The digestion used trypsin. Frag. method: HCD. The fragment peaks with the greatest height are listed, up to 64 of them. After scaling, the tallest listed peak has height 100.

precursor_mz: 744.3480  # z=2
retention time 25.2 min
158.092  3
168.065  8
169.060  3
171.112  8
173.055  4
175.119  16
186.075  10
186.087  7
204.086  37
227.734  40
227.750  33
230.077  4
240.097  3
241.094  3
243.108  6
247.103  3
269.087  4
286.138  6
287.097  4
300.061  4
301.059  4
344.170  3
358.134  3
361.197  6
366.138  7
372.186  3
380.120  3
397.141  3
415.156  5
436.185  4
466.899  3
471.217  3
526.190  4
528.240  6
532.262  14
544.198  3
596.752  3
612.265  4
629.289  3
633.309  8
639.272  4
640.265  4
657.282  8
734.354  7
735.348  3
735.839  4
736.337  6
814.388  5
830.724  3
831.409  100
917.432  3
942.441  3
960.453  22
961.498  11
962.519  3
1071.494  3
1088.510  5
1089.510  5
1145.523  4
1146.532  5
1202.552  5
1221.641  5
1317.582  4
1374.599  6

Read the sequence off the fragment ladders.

Taking the precursor at m/z 744.3480 with its charge of 2+, we get a neutral mass of 1486.681 Da.

With water plus a proton (19.018) as the starting point, the y ladder from the C-terminus reads:
y1 175.119: +156.101 = R
y2 361.197: +186.078 = W
y4 532.262: +171.065 = a gap, perhaps G + N
y5 633.309: +101.047 = T
y6 734.354: +101.045 = T
y7 831.409: +97.055 = P
y8 960.453: +129.044 = E
y9 1088.510: +128.057 = Q
y10 1145.523: +57.013 = G
y11 1202.552: +57.029 = G
y12 1317.582: +115.030 = D
y13 1374.599: +57.017 = G
Difference between MH+ and the last y ion: 113.09 = L/I

Series: b; read from: N-terminus; start: a proton (1.007):
b2 171.112: +170.105 = a gap, perhaps A + V, or G + L/I
b3 286.138: +115.026 = D
b? 528.240: +242.102 = a gap, perhaps N + Q
b? 657.282: +129.042 = E

What the steps support is LGDGGQEPTT{171.065}WR; they leave the rest open. Leu and Ile weigh the same, so both are written L.

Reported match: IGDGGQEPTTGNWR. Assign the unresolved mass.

GN accounts for the 171.065 gap (calc. 171.064).
Calculated mass 1486.680 Da; observed 1486.681 Da.

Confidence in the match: 99%
Annotation:
ion	m/z
y(1)-NH3	158.092
b(2)	171.112
GD internal	173.055
y(1)	175.119
GQ internal	186.087
GDG internal	230.077
GGQ internal	243.108
b(3)	286.138
GDGG internal	287.097
y(2)-NH3	344.170
DGGQ internal	358.134
y(2)	361.197
PTTGN internal	471.217
b(6)	528.240
y(4)	532.262
a(7)	629.289
y(5)	633.309
b(7)-H2O	639.272
b(7)	657.282
y(6)	734.354
precursor-NH3^2+	735.839
precursor-NH3^2+ iso1	736.337
y(7)-NH3	814.388
y(7)	831.409
y(8)-H2O	942.441
y(8)	960.453
y(9)	1088.510
y(9) iso1	1089.510
y(10)	1145.523
y(10) iso1	1146.532
y(11)	1202.552
y(12)	1317.582
y(13)	1374.599